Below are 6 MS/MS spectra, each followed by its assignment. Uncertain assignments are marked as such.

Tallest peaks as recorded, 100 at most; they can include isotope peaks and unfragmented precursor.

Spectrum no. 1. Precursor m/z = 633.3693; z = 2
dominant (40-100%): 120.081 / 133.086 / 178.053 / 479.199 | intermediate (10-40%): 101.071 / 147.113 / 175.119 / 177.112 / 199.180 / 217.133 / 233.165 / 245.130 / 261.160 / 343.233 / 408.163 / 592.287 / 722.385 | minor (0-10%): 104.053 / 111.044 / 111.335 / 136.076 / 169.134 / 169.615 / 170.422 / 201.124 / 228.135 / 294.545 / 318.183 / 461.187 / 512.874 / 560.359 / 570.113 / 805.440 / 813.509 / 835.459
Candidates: {"FLGILPFYAPK": "60%"}
Fragment ions: 147.11 [y1], 722.39 [y6], 835.46 [y7], 261.16 [b2], 318.18 [b3], 233.17 [a2], 120.08 [immonium F], 136.08 [immonium Y]

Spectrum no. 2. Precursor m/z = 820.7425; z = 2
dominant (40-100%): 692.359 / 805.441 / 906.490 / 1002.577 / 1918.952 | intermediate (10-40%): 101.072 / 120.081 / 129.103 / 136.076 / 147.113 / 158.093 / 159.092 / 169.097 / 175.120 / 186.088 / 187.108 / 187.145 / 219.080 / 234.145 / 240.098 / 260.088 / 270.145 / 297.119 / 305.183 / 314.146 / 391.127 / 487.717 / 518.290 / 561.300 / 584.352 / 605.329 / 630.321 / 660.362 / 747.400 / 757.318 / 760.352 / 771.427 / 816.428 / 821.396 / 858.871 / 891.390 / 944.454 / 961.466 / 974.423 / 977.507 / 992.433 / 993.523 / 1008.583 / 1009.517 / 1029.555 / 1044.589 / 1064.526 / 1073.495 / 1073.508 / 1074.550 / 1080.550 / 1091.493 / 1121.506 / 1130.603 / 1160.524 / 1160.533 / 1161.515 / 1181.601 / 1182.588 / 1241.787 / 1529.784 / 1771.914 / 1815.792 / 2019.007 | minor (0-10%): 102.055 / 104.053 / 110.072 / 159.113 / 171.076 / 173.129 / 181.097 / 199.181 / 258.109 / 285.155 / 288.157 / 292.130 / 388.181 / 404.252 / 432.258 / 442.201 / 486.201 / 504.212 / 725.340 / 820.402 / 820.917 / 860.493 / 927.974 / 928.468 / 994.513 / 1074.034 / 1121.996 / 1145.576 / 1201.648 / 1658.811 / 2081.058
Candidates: unassigned

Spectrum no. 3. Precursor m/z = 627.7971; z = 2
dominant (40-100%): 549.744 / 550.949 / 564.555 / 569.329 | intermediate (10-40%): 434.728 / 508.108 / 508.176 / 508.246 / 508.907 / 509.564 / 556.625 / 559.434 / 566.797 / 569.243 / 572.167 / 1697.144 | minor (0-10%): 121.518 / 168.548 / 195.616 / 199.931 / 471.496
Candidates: {"M(ox)SASDGGRSSKR": "40%"}
Fragment ions: 508.18 [b5]

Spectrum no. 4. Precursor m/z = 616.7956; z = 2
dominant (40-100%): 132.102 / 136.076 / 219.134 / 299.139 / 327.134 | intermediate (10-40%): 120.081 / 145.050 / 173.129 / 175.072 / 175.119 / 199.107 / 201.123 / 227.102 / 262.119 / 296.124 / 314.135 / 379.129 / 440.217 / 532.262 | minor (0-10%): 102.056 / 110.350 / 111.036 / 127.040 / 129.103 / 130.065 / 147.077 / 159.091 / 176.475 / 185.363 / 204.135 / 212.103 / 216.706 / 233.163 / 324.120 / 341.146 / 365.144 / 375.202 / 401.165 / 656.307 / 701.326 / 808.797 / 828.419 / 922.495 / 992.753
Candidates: {"YYLFNPESSI": "70%"}
Fragment ions: 132.10 [y1], 219.13 [y2], 532.26 [y5], 327.13 [b2], 440.22 [b3], 701.33 [b5], 201.12 [y2-H2O], 299.14 [a2], 147.08 [int(SS-CO)], 175.07 [int(SS)], 199.11 [int(PE-CO)], 212.10 [int(NP)], 227.10 [int(PE)], 262.12 [int(FN)], 296.12 [int(PES-H2O)], 314.14 [int(PES)], 341.15 [int(NPE)], 375.20 [int(LFN)], 401.17 [int(PESS)], 102.06 [immonium E], 120.08 [immonium F], 136.08 [immonium Y]

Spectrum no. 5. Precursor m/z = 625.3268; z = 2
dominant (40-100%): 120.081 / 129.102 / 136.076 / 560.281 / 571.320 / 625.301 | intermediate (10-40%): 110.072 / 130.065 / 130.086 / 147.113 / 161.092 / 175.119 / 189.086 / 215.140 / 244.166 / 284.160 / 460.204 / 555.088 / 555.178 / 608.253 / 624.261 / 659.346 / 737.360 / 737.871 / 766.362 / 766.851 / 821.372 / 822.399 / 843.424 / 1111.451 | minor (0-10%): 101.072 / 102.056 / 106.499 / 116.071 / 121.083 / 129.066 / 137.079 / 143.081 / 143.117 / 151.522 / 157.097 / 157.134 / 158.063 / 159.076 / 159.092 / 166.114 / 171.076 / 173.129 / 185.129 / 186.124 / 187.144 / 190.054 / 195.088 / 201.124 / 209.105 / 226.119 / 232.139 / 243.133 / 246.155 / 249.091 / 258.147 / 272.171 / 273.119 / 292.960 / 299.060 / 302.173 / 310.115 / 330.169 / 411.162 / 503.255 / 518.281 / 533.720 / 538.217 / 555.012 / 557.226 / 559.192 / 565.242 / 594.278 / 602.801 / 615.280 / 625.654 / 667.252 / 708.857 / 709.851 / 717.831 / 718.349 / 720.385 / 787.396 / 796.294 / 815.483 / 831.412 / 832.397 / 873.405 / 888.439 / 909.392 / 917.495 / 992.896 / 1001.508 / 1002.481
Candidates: no confident match

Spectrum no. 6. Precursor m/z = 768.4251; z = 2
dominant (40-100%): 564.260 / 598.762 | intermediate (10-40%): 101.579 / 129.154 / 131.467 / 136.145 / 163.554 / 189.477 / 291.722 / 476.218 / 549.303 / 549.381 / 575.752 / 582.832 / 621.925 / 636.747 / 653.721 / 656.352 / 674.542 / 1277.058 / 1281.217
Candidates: {"VSYDVDVVGVRSLK": "30%"}
Fragment ions: 564.26 [b5]

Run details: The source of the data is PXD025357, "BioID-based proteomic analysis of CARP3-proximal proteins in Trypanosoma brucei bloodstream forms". In terms of species, the sample is from Trypanosoma brucei. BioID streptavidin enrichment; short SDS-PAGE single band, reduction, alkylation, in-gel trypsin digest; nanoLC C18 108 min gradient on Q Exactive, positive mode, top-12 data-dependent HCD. Proteolytic enzyme: trypsin. Source instrument: Q Exactive. Peaks come from MaxQuant's processed lists, in which most multiply charged fragments are given as 1+.